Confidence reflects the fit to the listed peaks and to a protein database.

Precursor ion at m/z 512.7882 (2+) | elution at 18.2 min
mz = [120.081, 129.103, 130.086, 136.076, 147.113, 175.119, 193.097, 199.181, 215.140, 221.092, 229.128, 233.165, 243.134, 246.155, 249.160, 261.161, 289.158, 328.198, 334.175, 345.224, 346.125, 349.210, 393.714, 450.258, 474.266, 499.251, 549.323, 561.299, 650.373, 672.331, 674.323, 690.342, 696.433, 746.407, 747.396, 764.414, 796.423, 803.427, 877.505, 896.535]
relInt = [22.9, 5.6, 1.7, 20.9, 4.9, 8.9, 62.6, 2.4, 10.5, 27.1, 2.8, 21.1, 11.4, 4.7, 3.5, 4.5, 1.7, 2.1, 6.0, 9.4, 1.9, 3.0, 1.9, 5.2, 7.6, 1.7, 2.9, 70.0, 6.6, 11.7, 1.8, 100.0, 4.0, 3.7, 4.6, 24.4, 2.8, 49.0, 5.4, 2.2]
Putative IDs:
1. FLNTVTTTK | 0.99
Calculated monoisotopic mass: 1023.5601 Da
Error: +1.7 ppm
Cleavages seen: 7 of 8
Protein match: Glycosyl transferase family 2 (Celly_0078, F0RFH1)
Location: 171-179
Species: Cellulophaga lytica
Assignments: {"147.113": "y1 +K", "349.210": "y3 +TT", "450.258": "y4 +T", "549.323": "y5 +V", "650.373": "y6 +T", "764.414": "y7 +N", "877.505": "y8 +L", "261.161": "b2 +FL", "129.103": "y1-H2O", "130.086": "y1-NH3", "746.407": "y7-H2O", "747.396": "y7-NH3", "233.165": "a2", "120.081": "imm F"}
Likely also present: GYIESEVAR (2+, m/z 512.26): y1 175.119, b2 221.092, y2 246.155, b3 334.175, y3 345.224, y4 474.266, y5 561.299, y6 690.342, y7 803.427

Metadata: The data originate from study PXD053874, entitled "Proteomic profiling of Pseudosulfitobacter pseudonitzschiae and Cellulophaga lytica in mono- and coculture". Species in the dataset: Cellulophaga lytica and Pseudosulfitobacter pseudonitzschiae. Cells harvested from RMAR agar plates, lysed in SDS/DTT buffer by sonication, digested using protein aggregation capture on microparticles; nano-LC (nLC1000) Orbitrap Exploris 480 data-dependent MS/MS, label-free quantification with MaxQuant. The digest was prepared with trypsin. For these measurements the instrument was Orbitrap Exploris 480 and fragmentation was done by HCD.